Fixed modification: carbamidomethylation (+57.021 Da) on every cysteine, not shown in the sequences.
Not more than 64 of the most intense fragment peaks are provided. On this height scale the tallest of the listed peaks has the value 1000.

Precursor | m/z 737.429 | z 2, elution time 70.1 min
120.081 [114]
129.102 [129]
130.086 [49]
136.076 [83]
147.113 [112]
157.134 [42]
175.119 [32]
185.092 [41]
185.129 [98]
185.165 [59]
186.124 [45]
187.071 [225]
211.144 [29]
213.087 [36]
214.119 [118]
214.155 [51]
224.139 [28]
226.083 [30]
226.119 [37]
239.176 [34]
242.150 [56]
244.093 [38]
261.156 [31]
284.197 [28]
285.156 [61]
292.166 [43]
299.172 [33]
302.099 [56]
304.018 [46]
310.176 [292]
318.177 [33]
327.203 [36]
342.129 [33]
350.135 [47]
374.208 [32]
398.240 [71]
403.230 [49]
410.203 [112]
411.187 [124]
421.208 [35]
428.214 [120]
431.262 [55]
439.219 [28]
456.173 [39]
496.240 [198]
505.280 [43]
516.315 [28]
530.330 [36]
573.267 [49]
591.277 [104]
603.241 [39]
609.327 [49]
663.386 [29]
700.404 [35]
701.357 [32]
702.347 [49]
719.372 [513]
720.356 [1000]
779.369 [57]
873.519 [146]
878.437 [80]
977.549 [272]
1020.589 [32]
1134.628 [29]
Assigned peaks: 129.102: y1-H2O, 130.086: y1-NH3, 136.076: Imm-Y, 147.113: y1, 157.134: a2, 185.129: b2, 284.197: b3, 374.208: y3-NH3, 398.240: b4, 505.280: y4, 977.549: y8
Peptide: LAVNVPLYVNLMK
Confidence in the match: 90%
Formula: C69H116N16O17S
Share of listed intensity explained: 17%
Bond coverage: 6 of 12
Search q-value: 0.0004
Precursor neutral mass: 1472.843 Da
Order not shown by the fragments: L1-A2, P6-V9, N10-M12
Looks chimeric with: DPENFPFVVLGNK/2 at m/z 738.38, with 213.087: b2, 261.156: y2, 318.177: y3, 342.129: b3, 431.262: y4, 456.173: b4, 530.330: y5, 603.241: b5, 873.519: y8, 1020.589: y9, 1134.628: y10

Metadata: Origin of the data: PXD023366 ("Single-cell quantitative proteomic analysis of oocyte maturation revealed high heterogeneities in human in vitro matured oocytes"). This sample is of Homo sapiens origin. Sample details: material: oocyte (single cell); time: germinal vesicle stage; treatment: none (immature). The peptides result from digestion with trypsin. Tandem mass spectra were obtained on Q Exactive HF by means of HCD fragmentation.